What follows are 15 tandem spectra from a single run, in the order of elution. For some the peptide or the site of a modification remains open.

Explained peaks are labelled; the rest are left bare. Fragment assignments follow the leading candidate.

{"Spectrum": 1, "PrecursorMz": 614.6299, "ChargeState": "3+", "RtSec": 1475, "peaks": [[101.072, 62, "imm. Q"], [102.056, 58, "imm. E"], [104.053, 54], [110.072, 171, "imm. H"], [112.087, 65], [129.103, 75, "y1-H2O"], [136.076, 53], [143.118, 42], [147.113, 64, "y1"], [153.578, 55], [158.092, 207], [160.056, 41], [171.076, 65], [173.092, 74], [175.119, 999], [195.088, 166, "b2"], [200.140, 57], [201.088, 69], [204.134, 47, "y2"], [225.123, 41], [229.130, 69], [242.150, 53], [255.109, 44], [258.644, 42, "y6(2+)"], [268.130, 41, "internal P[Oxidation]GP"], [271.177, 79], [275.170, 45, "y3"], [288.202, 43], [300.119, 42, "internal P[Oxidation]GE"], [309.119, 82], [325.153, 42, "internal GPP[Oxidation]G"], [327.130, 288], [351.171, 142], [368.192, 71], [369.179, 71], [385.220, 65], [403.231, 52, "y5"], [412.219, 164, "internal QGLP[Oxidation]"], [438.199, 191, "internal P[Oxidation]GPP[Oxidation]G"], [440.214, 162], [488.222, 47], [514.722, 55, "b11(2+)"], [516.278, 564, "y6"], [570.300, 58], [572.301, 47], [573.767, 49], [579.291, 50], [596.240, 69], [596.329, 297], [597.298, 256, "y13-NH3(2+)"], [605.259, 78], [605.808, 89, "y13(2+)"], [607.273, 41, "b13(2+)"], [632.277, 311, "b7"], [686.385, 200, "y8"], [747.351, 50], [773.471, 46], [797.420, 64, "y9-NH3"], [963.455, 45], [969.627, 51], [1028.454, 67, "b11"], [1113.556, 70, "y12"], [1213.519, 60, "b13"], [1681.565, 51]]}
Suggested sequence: GHP[Oxidation]GPP[Oxidation]GPP[Oxidation]GEQGLP[Oxidation]GAAGK
P(correct): 0.65
Lower-ranked matches: something else 0.35
Observed mass: 1840.868 Da

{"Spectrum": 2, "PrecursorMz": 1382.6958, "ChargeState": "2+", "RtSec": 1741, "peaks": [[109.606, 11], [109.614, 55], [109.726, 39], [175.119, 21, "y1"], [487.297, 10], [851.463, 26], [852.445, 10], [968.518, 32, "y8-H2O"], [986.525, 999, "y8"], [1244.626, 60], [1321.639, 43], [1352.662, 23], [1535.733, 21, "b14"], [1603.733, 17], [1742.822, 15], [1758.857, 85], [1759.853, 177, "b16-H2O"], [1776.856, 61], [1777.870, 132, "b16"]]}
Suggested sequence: AKSDQLLSSNENFTNKVNENELLR via the M+1 peak
P(correct): 0.50
Lower-ranked matches: something else 0.50
Observed mass: 2763.377 Da (M+1 peak)

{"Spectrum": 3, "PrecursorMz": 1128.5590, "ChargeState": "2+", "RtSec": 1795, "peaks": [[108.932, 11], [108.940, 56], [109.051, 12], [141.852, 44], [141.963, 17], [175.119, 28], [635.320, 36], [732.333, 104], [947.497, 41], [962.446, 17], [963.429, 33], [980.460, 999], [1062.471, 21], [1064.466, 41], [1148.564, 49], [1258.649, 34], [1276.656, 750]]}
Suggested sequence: unassigned
Observed mass: 2255.103 Da

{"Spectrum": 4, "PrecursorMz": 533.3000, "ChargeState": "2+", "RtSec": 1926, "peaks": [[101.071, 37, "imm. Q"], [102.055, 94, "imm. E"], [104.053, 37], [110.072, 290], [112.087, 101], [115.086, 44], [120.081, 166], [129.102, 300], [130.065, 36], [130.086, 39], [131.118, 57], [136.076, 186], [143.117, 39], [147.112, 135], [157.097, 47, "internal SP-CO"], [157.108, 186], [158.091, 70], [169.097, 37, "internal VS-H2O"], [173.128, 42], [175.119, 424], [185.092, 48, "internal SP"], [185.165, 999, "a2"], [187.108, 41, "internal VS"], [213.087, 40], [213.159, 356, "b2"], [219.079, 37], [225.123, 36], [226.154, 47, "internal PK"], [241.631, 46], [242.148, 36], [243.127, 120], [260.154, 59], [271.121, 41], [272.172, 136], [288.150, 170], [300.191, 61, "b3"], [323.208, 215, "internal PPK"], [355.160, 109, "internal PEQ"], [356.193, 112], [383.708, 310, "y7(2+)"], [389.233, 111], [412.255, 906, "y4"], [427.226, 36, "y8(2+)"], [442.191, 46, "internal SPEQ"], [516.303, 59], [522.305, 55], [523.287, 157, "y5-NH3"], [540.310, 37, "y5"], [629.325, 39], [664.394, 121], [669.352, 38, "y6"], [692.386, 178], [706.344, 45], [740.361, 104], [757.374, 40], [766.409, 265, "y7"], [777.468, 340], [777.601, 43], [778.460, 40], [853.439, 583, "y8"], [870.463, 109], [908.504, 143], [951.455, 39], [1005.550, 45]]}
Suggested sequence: LVSPEQPPKA
P(correct): 0.98
Lower-ranked matches: nothing close
Modified residues: none | Molecular formula: C48H80N12O15 | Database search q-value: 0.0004 | Observed mass: 1064.585 Da

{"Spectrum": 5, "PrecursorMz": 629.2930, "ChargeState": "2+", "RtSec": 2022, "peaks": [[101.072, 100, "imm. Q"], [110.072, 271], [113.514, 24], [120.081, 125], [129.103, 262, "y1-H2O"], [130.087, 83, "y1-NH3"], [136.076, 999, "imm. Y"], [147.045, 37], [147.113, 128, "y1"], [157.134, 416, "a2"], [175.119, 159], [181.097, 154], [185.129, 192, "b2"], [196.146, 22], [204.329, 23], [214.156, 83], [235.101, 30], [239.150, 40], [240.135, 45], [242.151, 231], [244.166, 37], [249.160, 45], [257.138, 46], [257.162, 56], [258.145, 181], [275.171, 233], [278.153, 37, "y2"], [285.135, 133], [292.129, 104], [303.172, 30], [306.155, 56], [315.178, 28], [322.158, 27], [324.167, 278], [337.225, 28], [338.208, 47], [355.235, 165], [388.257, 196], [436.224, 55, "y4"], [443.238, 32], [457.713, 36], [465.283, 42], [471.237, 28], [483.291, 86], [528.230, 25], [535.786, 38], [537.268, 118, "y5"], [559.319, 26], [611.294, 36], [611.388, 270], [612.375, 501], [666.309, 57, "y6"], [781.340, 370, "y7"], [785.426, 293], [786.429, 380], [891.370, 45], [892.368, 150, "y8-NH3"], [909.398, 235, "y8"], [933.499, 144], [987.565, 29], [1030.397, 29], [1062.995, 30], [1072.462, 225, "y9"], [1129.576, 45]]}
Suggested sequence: ALYQDETGTMK via the M+1 peak
P(correct): 0.99
Lower-ranked matches: nothing close
Modified residues: none | Molecular formula: C53H85N13O20S | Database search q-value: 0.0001 | Observed mass: 1256.571 Da (M+1 peak)

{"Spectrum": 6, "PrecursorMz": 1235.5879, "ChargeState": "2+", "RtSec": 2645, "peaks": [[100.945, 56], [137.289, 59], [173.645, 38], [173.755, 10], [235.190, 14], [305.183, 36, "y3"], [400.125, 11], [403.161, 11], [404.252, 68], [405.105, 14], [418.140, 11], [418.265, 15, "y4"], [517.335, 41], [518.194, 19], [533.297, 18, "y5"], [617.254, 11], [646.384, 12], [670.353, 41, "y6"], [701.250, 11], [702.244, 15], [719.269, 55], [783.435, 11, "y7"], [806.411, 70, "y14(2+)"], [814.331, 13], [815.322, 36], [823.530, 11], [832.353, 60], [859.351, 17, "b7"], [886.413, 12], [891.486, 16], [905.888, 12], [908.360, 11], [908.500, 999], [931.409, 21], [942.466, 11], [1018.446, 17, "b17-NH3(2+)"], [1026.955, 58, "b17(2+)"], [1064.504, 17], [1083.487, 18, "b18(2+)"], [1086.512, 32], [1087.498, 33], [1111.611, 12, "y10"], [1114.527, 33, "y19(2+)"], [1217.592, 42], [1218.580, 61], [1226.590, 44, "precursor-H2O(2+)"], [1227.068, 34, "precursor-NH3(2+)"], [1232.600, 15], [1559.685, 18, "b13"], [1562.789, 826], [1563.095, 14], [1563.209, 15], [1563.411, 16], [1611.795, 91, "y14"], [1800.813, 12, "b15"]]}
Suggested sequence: LEAQC[Carbamidomethyl]QEPC[Carbamidomethyl]KDTVQIHDITGK
P(correct): 0.90
Lower-ranked matches: nothing close
Modified residues: carbamidomethylation on C5 and carbamidomethylation on C9 | Molecular formula: C102H168N30O37S2 | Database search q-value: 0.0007 | Observed mass: 2469.161 Da

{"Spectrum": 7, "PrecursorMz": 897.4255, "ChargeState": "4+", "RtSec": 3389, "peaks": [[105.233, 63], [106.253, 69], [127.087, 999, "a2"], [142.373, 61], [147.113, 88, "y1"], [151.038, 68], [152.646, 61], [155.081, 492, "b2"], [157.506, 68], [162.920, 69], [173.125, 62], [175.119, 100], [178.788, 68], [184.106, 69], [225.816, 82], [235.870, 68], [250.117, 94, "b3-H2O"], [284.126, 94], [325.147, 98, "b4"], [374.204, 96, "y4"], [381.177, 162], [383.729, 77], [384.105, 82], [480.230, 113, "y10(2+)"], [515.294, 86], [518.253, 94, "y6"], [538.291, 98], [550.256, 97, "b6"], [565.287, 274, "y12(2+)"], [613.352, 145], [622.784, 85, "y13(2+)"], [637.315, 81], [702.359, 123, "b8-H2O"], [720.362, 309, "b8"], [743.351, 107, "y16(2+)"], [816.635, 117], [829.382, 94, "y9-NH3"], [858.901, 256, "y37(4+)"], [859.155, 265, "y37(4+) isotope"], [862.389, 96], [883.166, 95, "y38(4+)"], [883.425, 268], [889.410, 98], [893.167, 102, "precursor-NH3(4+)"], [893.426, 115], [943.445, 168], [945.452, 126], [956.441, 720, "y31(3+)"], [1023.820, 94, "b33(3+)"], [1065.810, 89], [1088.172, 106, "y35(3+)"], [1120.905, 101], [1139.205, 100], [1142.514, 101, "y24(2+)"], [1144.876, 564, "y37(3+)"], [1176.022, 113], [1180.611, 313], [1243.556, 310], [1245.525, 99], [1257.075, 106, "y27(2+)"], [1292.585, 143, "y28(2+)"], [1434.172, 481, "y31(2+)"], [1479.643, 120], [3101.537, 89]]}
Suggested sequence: GPP[Oxidation]GPQGLP[Oxidation]GLAGTAGEP[Oxidation]GRDGNPGSDGLP[Oxidation]GRDGSP[Oxidation]GGK
P(correct): 0.35
Lower-ranked matches: something else 0.65
Observed mass: 3585.673 Da

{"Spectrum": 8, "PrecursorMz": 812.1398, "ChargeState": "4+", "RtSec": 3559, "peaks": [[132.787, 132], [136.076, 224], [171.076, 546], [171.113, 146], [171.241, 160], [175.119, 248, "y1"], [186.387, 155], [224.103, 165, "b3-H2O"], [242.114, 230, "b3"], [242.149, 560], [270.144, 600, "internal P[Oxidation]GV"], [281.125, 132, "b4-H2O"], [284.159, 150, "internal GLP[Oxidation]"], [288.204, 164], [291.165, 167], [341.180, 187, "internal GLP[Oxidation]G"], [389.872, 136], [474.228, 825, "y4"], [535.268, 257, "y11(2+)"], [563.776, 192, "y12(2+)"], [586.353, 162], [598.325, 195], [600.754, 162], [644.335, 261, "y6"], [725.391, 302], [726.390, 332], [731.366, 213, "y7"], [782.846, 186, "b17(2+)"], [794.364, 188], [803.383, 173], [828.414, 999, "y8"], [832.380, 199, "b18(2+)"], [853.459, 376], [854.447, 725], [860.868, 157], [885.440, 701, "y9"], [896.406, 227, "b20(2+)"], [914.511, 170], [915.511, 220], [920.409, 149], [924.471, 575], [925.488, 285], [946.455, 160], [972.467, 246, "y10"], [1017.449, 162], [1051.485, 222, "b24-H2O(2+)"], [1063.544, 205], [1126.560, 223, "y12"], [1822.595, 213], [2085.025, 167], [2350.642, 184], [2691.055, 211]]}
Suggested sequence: GPSGP[Oxidation]P[Oxidation]GP[Oxidation]DGNKGEP[Oxidation]GVVGAVGTAGPSGPSGLP[Oxidation]GER
P(correct): 0.35
Lower-ranked matches: something else 0.65
Observed mass: 3244.530 Da

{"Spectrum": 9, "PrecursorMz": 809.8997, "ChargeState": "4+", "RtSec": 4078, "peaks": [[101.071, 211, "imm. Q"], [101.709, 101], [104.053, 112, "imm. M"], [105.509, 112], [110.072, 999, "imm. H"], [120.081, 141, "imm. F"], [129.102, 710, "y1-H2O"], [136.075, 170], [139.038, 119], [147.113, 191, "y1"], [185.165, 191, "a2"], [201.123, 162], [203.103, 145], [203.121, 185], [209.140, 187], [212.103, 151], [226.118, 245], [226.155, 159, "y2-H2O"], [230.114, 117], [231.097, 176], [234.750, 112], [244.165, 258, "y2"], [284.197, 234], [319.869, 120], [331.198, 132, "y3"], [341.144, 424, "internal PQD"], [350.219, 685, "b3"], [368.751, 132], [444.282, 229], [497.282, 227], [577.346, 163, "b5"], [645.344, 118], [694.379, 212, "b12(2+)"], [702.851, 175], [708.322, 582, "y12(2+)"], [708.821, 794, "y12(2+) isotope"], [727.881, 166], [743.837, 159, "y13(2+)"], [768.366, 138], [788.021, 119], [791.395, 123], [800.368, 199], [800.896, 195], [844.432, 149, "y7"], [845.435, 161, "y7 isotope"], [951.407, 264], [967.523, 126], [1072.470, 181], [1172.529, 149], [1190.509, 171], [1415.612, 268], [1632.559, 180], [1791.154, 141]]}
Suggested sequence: IVHVQWKPDGVQTQMAPQDC[Carbamidomethyl]AFHQTSPK via the M+3 peak
P(correct): 0.85
Lower-ranked matches: something else 0.15
Modified residues: carbamidomethylation on C20 | Molecular formula: C142H217N41O42S2 | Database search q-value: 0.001 | Observed mass: 3235.570 Da (M+3 peak)

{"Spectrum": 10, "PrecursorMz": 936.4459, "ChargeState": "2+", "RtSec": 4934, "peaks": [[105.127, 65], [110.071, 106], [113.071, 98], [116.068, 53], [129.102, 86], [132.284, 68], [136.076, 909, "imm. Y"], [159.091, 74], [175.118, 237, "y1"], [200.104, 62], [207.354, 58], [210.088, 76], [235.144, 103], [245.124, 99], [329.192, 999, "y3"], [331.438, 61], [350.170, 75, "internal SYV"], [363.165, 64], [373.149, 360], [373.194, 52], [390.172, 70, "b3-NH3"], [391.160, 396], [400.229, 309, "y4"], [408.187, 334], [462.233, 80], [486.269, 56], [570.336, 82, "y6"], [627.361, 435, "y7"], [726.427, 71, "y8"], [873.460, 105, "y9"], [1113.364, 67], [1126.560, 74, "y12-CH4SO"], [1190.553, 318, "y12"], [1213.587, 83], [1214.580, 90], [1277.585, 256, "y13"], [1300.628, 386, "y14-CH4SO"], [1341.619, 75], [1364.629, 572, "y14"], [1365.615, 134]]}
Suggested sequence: RSYVSSGEMM[Oxidation]VGGLAPGR via the M+2 peak
P(correct): 0.65
Lower-ranked matches: RSYVSSGEM[Oxidation]MVGGLAPGR via the M+2 peak 0.25
The site of the modification is ambiguous.
Observed mass: 1870.877 Da (M+2 peak)

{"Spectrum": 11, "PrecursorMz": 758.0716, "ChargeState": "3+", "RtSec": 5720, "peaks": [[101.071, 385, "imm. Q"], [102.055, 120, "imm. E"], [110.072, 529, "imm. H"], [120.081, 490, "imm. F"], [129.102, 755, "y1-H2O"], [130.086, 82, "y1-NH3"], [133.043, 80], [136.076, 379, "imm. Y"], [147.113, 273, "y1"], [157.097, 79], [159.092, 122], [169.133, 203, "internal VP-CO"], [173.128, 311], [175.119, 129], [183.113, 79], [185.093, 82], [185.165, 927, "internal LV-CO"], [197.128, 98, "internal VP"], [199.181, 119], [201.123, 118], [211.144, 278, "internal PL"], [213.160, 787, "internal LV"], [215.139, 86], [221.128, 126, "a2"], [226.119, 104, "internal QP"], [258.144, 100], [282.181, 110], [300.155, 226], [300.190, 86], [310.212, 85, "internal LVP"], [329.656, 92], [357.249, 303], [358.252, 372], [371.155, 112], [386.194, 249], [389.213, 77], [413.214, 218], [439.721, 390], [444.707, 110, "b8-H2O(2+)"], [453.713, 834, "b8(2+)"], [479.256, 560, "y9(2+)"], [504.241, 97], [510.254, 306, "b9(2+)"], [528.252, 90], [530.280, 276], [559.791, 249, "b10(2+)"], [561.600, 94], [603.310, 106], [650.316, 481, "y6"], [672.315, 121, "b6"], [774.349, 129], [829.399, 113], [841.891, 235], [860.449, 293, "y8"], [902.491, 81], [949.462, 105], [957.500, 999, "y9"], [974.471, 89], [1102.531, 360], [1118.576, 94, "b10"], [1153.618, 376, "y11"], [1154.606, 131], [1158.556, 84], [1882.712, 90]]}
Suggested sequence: TFHTGQPHLVPVPPLPEYGGK via the M+1 peak
P(correct): 0.90
Lower-ranked matches: nothing close
Modified residues: none | Molecular formula: C107H159N27O28 | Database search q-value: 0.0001 | Observed mass: 2271.193 Da (M+1 peak)

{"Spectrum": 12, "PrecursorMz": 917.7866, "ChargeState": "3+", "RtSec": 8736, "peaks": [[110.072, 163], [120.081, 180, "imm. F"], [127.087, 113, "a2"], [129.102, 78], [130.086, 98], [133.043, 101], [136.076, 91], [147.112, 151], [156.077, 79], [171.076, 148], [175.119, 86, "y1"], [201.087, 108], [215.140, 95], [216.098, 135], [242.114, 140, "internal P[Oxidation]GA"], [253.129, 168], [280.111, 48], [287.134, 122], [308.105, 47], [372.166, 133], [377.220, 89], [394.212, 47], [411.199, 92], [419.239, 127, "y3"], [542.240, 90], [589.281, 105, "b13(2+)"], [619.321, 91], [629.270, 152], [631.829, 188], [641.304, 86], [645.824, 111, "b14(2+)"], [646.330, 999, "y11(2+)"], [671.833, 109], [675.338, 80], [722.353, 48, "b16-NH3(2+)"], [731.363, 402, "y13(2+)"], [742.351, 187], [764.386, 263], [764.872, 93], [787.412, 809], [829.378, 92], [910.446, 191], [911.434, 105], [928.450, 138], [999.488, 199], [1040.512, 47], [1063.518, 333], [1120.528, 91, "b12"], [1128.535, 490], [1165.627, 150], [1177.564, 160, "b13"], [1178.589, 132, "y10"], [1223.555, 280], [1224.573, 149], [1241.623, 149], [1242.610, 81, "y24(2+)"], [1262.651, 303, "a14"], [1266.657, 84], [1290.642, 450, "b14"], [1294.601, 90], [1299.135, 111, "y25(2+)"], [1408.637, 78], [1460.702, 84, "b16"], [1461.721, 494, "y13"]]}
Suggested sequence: GPP[Oxidation]GRP[Oxidation]GLP[Oxidation]GADGLP[Oxidation]GP[Oxidation]P[Oxidation]GTMLMLPFR
P(correct): 0.20
Lower-ranked matches: GP[Oxidation]PGRP[Oxidation]GLP[Oxidation]GADGLP[Oxidation]GP[Oxidation]P[Oxidation]GTMLMLPFR 0.05; something else 0.75
The site of the modification is ambiguous.
Observed mass: 2750.338 Da

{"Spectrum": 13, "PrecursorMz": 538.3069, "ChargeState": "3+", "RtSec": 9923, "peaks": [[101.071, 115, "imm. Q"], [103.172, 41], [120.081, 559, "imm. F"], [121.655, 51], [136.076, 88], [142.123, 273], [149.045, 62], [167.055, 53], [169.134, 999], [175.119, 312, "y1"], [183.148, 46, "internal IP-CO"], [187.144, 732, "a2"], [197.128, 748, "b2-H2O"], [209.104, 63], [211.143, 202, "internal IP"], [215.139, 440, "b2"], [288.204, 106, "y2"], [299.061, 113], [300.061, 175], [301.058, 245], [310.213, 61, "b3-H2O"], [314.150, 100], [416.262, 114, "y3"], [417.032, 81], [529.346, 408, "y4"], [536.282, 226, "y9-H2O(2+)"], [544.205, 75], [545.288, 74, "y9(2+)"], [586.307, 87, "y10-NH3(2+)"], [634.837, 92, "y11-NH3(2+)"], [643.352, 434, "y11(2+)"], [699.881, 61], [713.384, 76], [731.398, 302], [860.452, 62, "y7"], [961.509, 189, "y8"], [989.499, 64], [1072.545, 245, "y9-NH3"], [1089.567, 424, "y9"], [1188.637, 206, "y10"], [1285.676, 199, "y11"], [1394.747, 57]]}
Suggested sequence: ITIPVQTFSN[Ammonia-loss]LQIR
P(correct): 0.70
Lower-ranked matches: something else 0.30
Observed mass: 1611.899 Da

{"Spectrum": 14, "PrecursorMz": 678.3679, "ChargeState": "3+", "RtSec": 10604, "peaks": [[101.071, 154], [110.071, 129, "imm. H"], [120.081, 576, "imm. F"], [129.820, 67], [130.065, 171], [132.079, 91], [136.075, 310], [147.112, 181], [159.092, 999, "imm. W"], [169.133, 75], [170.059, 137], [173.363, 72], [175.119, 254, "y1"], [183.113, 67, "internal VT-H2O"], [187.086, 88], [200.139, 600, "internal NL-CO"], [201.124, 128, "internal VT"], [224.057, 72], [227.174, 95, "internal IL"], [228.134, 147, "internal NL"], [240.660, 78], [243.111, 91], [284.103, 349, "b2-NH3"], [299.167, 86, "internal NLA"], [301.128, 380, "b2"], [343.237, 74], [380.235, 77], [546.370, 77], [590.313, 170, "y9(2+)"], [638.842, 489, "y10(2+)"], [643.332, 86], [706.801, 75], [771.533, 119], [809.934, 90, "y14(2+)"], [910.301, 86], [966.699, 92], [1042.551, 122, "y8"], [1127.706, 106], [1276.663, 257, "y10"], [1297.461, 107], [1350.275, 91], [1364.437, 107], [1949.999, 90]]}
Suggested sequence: WNLAAVTPHDFIEHILR via the M+1 peak
P(correct): 0.90
Lower-ranked matches: nothing close
Modified residues: none | Molecular formula: C95H142N26O24 | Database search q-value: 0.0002 | Observed mass: 2032.082 Da (M+1 peak)

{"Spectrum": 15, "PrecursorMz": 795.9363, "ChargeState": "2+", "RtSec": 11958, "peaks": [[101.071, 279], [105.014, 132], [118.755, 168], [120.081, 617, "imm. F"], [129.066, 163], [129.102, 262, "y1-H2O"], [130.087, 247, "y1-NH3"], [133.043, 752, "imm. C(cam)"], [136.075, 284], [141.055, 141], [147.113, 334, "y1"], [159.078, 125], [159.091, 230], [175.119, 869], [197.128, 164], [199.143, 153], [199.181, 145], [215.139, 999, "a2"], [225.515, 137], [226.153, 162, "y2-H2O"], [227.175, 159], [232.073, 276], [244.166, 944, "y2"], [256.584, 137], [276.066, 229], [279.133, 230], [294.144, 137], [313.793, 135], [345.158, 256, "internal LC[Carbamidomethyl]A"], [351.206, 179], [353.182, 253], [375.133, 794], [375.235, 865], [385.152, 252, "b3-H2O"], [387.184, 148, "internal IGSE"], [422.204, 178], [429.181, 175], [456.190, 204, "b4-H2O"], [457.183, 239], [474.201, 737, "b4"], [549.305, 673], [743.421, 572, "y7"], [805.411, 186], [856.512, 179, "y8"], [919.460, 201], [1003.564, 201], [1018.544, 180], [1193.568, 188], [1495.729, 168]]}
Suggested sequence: ELC[Carbamidomethyl]ALFIGSELLPK via the M+1 peak
P(correct): 0.90
Lower-ranked matches: nothing close
Modified residues: carbamidomethylation on C3 | Molecular formula: C73H120N16O21S | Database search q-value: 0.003 | Observed mass: 1589.858 Da (M+1 peak)

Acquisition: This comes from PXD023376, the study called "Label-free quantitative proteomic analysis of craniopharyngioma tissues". Sample from Homo sapiens. Label-free proteomic comparison of the two craniopharyngioma subtypes, adamantinomatous (ACP) and papillary (PCP), using frozen tumor tissue. Six ACP and six PCP tumors were each analysed by single-run LC-MS/MS to find subtype-associated protein changes. Frozen tumor tissue digested with trypsin; label-free nanoLC-MS/MS on Ultimate 3000 RSLC with EASY-Spray C18 50 cm column coupled to Q Exactive Plus, data-dependent top-15 HCD acquisition. Conditions of this sample: material: tumor tissue; clinical group: adamantinomatous craniopharyngioma. The enzyme used for digestion was trypsin. Acquired on Q Exactive Plus with HCD.